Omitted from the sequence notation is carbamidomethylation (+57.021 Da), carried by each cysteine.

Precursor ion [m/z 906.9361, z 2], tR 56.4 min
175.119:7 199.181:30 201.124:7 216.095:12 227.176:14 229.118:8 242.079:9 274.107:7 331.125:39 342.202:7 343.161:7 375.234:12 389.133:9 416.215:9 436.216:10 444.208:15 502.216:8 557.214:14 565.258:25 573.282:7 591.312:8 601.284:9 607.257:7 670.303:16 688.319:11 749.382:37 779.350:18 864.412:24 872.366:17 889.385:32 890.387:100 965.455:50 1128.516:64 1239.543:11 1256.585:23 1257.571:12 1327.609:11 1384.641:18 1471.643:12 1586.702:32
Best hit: LIDSGAQYTDGTTDVTR (confident, 99%)
Modifications: none | Chemical formula: C75H121N21O31 | Bond coverage: 12 of 16 | Observed mass: 1811.858 Da
Fragment matches: 175.119 is y1; 375.234 is y3; 591.312 is y5; 749.382 is y7; 864.412 is y8; 965.455 is y9; 1128.516 is y10; 1256.585 is y11; 1327.609 is y12; 1384.641 is y13; 1471.643 is y14; 1586.702 is y15; 227.176 is b2; 342.202 is b3; 1239.543 is y11-NH3; 199.181 is a2; 201.124 is internal VT; 229.118 is internal ID; 331.125 is internal DSGA

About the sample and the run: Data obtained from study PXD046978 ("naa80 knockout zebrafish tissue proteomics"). The biological source of the sample is Danio rerio. Tissue lysis in NP-40 buffer, reduction/alkylation, protein aggregation capture on magnetic beads, trypsin/LysC digestion, C18 desalting; nanoLC 50 cm C18, 195 min gradient, Orbitrap Exploris 480 DDA Top15 HCD. Conditions of this sample: material: gut; genotype: wild type. The digestion used trypsin. The mass spectrometer used was Orbitrap Exploris 480, with HCD as the fragmentation method.